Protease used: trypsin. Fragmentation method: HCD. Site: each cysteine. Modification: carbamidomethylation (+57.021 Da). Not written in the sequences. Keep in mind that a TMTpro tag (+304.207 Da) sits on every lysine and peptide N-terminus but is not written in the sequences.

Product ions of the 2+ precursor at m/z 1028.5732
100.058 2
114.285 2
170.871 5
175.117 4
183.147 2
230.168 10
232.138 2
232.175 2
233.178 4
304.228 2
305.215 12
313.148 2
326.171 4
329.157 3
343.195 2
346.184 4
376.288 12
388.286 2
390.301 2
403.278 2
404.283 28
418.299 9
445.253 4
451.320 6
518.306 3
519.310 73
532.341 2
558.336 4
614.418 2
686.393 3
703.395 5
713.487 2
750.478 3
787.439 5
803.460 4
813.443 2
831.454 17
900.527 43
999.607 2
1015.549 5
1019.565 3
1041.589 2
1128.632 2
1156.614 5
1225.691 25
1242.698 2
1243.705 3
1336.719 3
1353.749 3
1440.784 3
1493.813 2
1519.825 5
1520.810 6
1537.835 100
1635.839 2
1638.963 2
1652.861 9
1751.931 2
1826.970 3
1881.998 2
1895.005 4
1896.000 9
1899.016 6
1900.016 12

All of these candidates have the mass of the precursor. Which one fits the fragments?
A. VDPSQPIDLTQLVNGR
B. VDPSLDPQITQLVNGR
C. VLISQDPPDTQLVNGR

Best fit: A

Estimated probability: 99%
Identified fragments:
175.117	y1+
232.138	y2+
305.215	intact tag
313.148	int PSQ
326.171	int PID
329.157	y3-NH3+
346.184	y3+
376.288	a1+
404.283	b1+
445.253	y4+
519.310	b2+
558.336	y5+
686.393	y6+
703.395	b4+
787.439	y7+
803.460	a5+
813.443	b5-H2O+
831.454	b5+
900.527	y8+
1015.549	y9+
1019.565	precursor-H2O++
1041.589	b7+
1128.632	y10+
1156.614	b8+
1225.691	y11+
1336.719	y12-NH3+
1353.749	y12+
1440.784	y13+
1519.825	y14-H2O+
1520.810	y14-NH3+
1537.835	y14+
1635.839	y15-NH3+
1652.861	y15+